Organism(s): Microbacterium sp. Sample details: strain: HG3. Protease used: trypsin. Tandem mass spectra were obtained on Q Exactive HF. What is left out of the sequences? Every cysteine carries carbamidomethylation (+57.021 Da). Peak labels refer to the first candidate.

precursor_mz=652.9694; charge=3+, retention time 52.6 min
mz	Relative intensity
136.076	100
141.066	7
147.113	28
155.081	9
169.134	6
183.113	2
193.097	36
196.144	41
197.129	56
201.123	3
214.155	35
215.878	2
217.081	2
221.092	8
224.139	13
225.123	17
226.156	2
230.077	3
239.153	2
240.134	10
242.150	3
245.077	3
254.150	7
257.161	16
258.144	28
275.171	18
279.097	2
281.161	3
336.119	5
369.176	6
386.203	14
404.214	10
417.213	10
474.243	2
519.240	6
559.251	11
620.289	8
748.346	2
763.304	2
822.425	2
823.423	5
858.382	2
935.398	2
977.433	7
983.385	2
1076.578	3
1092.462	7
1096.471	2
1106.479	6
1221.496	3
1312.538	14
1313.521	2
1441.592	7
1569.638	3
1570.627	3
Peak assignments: 136.076 (Y immonium) | 147.113 (y1) | 193.097 (internal GY-CO) | 214.155 (a2) | 217.081 (internal TD) | 221.092 (internal GY) | 224.139 (b2-H2O) | 225.123 (b2-NH3) | 230.077 (internal DN) | 242.150 (b2) | 245.077 (internal DE) | 257.161 (y2-H2O) | 258.144 (y2-NH3) | 275.171 (y2) | 279.097 (internal YD) | 281.161 (b3-H2O) | 336.119 (internal GYD) | 386.203 (y3-H2O) | 404.214 (y3) | 519.240 (y4) | 559.251 (b5-H2O) | 620.289 (y5) | 858.382 (y14++) | 935.398 (b8-H2O)
ID: QLGYDNFDRDLTDEQK [90%]
PTMs: none; Theoretical neutral mass: 1955.8861 Da; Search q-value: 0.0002; Residues whose order the peaks leave open: Q1-L2, G3-L11